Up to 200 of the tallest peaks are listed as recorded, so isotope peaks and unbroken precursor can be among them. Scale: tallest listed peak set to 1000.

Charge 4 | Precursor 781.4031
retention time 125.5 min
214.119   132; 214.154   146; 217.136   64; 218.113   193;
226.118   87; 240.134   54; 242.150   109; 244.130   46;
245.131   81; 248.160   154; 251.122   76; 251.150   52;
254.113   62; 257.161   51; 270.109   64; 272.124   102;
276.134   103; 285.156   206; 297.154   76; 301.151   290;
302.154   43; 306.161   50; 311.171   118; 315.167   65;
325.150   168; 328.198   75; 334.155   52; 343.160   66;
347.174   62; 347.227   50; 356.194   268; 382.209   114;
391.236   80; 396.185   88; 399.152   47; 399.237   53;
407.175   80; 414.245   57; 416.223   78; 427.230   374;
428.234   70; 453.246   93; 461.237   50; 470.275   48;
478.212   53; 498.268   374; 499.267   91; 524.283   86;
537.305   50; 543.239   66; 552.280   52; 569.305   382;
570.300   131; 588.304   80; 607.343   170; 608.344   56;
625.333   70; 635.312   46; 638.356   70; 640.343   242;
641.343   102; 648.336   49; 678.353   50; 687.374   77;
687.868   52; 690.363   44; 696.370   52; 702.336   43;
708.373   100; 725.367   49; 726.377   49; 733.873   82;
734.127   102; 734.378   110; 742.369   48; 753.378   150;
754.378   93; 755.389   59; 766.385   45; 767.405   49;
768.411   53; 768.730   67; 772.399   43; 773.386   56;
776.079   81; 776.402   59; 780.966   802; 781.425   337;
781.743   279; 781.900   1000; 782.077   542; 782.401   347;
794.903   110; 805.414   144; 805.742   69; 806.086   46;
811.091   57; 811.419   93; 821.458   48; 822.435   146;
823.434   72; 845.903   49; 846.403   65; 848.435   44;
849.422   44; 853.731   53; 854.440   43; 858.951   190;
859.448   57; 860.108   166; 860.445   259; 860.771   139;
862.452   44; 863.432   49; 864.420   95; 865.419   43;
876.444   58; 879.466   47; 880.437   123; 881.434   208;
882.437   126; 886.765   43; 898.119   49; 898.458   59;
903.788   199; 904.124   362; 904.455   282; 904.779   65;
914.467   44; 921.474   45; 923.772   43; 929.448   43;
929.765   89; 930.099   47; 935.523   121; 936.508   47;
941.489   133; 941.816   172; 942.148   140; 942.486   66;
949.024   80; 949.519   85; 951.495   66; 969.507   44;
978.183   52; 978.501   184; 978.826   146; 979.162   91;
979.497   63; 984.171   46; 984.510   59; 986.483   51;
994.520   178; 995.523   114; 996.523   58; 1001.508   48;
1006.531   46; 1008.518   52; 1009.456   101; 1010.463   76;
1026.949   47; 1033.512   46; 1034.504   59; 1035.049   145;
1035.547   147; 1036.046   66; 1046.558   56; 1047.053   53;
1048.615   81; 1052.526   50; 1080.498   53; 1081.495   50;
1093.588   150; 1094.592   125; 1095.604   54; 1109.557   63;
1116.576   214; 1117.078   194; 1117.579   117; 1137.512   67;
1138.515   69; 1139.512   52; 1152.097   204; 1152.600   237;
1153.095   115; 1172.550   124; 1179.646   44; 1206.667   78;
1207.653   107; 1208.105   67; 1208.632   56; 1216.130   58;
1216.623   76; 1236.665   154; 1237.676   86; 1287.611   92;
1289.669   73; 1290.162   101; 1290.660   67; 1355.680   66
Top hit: TAQIMFQAYGDKQGPLHGMLINTPYVTK
Confidence: firm, 99%
Mods: none
Elemental formula: C141H220N36O40S2
Calculated mass: 3121.5729 Da
Cleavages seen: 20 of 27
Observed mass: 3121.583 Da
Order taken from the database: T1-A2, K12-L16, P24-Y25, T27-K28
What each peak is: y24^3 13C (904.124), b3 (301.151), y24^3 13C2 (904.455), y23^3 13C (860.445), y21^2 13C (1152.600), y20^2 (1116.576), y21^2 (1152.097), y24^3 (903.788), y20^2 13C (1117.078), y25^3 13C (941.816), y5 (607.343), y23^3 (860.108), y11 (1236.665), y2 (248.160), y19^2 13C (1035.547), y7 (822.435), y19^2 (1035.049), y7-NH3 (805.414), y25^3 13C2 (942.148), y25^3 (941.489), y8 (935.523), y20^2 13C2 (1117.579), y21^2 13C2 (1153.095), y23^2 13C (1290.162), y22^3 13C (811.419), y11 13C (1237.676), y17^2 13C (949.519), y9 (1048.615), y17^2 (949.024), internal MFQ (407.175), y12^2 (687.374), y22^2 13C (1216.623), y23^2 (1289.669), y7 13C (823.434), b22^2 (1208.105), y23^2 13C2 (1290.660), y25^3 13C3 (942.486), y19^2 13C2 (1036.046), internal FQA (347.174), y26^3 13C (984.510), y22^2 (1216.130), y16-NH3^2 (876.444), y22^3 (811.091), y5 13C (608.344), y21^3 (768.411), internal MFQA (478.212), y3 (347.227), y12-H2O^2 (678.353), y26^3 (984.171), y18^2 (1006.531), y10 (1179.646), y19^3 (690.363), internal GML (302.154)

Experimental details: Species listed for the study: Homo sapiens and Mus musculus. Digestion of the proteins employed trypsin. The instrument was Q Exactive.